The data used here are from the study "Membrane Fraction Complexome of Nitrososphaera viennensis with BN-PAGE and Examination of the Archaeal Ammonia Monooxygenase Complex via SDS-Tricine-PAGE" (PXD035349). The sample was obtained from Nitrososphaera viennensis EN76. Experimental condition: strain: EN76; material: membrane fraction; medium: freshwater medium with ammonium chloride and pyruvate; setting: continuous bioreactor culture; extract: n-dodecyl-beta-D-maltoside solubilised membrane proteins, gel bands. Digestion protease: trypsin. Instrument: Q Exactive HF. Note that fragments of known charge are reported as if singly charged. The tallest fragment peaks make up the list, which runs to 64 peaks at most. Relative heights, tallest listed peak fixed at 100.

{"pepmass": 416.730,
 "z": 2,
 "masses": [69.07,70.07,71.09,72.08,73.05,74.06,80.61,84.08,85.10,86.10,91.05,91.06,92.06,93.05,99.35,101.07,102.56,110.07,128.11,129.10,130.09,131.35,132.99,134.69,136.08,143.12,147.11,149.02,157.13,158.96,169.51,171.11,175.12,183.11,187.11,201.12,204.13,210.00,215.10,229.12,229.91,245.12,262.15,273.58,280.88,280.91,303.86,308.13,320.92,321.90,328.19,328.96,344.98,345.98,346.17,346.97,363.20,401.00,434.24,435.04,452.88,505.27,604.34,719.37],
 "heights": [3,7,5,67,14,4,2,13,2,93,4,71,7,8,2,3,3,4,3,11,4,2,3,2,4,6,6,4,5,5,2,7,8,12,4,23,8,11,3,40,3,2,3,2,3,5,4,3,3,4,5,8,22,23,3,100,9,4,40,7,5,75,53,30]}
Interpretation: LDVAATSR
How sure: 99%
Mods: none
Formula: C34H61N11O13
Explained intensity: 53%
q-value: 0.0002
Protein match: cysteine desulfurase (sufS, A0A060HFV0)
Residues: 380-387
Identified fragments:
- 72.08: Imm-V
- 74.06: Imm-T
- 86.10: Imm-L/I
- 143.12: int VA-CO
- 171.11: int VA
- 175.12: y1
- 187.11: int DV-CO
- 201.12: a2
- 215.10: int DV
- 229.12: b2
- 245.12: y2-NH3
- 262.15: y2
- 328.19: b3
- 346.17: y3-NH3
- 363.20: y3
- 434.24: y4
- 505.27: y5
- 604.34: y6
- 719.37: y7